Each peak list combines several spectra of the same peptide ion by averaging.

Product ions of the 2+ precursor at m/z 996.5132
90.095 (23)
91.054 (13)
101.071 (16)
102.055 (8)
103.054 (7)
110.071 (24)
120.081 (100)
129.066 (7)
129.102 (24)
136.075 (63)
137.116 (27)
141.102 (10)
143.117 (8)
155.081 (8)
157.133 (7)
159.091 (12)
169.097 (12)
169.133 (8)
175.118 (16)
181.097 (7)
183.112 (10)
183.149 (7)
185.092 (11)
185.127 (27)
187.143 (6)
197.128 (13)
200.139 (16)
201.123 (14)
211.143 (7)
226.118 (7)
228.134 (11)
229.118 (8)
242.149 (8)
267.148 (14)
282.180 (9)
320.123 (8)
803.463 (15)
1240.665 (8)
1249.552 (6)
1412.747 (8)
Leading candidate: FFDGITAGEK(+8)DFSTLVAR(+10)
Confidence: low, 60%
Could also be: something else (low, 40%)
Assigned peaks: 120.081: Imm-F | 185.127: y1 | 803.463: y7 | 267.148: a2 | 102.055: Imm-E | 320.123: int. FDG | 1240.665: y11 | 1412.747: y13

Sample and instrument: The biological material was derived from Escherichia coli. Fragmentation by HCD.